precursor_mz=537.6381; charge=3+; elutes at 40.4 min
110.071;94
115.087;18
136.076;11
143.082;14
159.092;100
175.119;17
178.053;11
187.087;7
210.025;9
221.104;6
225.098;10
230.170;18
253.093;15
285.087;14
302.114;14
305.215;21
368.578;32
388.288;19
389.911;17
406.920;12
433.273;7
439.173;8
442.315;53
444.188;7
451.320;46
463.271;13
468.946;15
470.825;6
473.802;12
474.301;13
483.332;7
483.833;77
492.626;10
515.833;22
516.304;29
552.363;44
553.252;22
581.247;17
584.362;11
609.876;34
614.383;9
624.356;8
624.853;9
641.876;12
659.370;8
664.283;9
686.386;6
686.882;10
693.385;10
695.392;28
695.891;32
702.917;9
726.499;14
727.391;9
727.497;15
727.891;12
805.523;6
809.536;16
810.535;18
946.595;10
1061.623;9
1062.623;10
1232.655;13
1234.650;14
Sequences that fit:
1) AAWDHM[Oxidation]K[TMTpro]K[TMTpro] (confidence 99%)
Modified residues: oxidation on M6, a TMTpro tag on K7 and a TMTpro tag on K8
Precursor mass error: +1.8 ppm
Bonds covered: 6 of 7
Measured neutral mass: 1609.892 Da
Ion assignments:
110.071;94 imm. H
115.087;18 a2
136.076;11 none
143.082;14 b2
159.092;100 imm. W
175.119;17 none
178.053;11 none
187.087;7 none
210.025;9 none
221.104;6 none
225.098;10 none
230.170;18 none
253.093;15 none
285.087;14 none
302.114;14 none
305.215;21 tag ion
368.578;32 none
388.288;19 none
389.911;17 none
406.920;12 none
433.273;7 none
439.173;8 int WDH
442.315;53 y2²⁺
444.188;7 b4
451.320;46 y1
463.271;13 none
468.946;15 none
470.825;6 none
473.802;12 none
474.301;13 none
483.332;7 none
483.833;77 y3-CH4SO²⁺
492.626;10 none
515.833;22 y3²⁺
516.304;29 p-CH4SO³⁺
552.363;44 y4-CH4SO²⁺
553.252;22 a5
581.247;17 b5
584.362;11 y4²⁺
609.876;34 y5-CH4SO²⁺
614.383;9 none
624.356;8 none
624.853;9 none
641.876;12 y5²⁺
659.370;8 none
664.283;9 b6-CH4SO
686.386;6 none
686.882;10 none
693.385;10 none
695.392;28 none
695.891;32 none
702.917;9 none
726.499;14 none
727.391;9 none
727.497;15 none
727.891;12 none
805.523;6 none
809.536;16 none
810.535;18 none
946.595;10 none
1061.623;9 none
1062.623;10 none
1232.655;13 none
1234.650;14 none

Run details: The study's record names Acyrthosiphon pisum and Mus musculus. Recorded for this sample: material: tissue membrane protein fraction (pooled TMT mix of six tissues); tmt channels: kidney, heart, brain, liver, brown adipose tissue, white adipose tissue (2 replicates each), tissue mixture; extract: SDC-ACE enriched de-palmitoylated peptides; method: TMTpro labelling, high pH RP fractionation, Orbitrap Exploris 480, HCD; fraction: high pH fraction 05. The protease here was trypsin. Precursors were fragmented using HCD.